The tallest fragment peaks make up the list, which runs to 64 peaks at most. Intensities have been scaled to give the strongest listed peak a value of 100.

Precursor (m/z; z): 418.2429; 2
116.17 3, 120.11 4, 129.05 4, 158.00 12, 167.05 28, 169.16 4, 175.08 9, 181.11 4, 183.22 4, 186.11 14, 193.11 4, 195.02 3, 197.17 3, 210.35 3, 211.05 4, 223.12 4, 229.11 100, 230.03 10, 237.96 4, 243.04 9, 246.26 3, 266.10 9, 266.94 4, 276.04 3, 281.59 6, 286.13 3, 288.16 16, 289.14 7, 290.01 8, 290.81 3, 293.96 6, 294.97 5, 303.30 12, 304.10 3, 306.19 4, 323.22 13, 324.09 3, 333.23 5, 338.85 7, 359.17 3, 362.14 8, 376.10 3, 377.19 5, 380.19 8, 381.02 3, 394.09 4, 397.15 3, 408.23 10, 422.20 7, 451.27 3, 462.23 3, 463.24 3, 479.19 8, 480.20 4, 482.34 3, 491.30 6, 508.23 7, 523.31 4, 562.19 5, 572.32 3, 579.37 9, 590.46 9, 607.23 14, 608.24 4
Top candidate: [+57.0215]-KHANVPL
ID confidence: 45%
Other contenders: K[+57.0215]HANVPL (prob. 25%); KH[+57.0215]ANVPL (prob. 15%)
The fragments leave the site open.
From protein: Propionyl-CoA carboxylase beta chain, mitochondrial (Pccb, P07633)
Location: 535-541
Precursor neutral mass: 834.471 Da
Fragment matches for the leading candidate: 229.11: y2 | 607.23: b5 | 186.11: b1 | 323.22: b2 | 158.00: a1 | 508.23: b4 | 377.19: b3-NH3 | 608.24: b5 isotope | 394.09: b3 | 306.19: b2-NH3 | 376.10: b3-H2O

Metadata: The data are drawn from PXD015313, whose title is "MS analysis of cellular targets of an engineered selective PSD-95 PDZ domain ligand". Species: Rattus norvegicus. Recorded for this sample: strain: Sprague-Dawley; material: brain lysate pull-down; extract: streptavidin pull-down, in-gel tryptic digest. Digestion was done with trypsin. MS instrument: Orbitrap Fusion Lumos | fragmentation: HCD. Fragment masses are of low resolution, good to about 0.5 m/z.